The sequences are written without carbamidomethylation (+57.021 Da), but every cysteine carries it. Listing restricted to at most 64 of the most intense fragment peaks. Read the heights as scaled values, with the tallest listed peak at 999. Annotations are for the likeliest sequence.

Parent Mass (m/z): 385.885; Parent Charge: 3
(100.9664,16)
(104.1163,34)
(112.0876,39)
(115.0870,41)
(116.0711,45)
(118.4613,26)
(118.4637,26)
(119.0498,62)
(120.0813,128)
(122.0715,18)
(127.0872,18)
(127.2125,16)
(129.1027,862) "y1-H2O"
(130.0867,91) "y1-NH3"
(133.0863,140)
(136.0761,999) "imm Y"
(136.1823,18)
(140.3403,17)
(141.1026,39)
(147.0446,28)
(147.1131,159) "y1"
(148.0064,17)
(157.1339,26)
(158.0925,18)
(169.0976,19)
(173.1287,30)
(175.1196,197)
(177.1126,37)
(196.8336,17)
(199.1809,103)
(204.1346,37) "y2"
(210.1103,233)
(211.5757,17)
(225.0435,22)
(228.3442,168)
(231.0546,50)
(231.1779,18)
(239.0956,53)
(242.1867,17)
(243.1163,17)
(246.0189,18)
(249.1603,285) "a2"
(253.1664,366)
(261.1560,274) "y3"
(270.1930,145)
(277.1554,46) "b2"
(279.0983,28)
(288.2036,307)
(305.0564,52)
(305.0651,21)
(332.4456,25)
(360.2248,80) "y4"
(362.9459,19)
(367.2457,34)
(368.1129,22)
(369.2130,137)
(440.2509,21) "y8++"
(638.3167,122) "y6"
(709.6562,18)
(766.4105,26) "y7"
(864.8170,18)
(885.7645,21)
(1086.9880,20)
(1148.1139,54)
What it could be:
1. YILKDYVGGK (prob. 99%)
Modified residues: none
Calculated mass: 1154.6336 Da
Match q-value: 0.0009
Source protein: Large subunit GTPase 1 homolog (Lsg1, Q3UM18)
Protein's organism: Mus musculus
Residues the ladder does not order: Y1-I2, D5-Y6

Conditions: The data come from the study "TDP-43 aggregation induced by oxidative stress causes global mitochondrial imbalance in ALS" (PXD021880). The sample under study is from Mus musculus. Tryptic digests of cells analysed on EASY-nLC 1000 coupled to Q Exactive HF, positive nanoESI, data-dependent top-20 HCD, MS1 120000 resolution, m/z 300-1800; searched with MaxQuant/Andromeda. The protein sample was treated with trypsin for digestion. The mass spectrometer was Q Exactive HF. Fragments with a clear isotope pattern were recalculated as singly charged ions.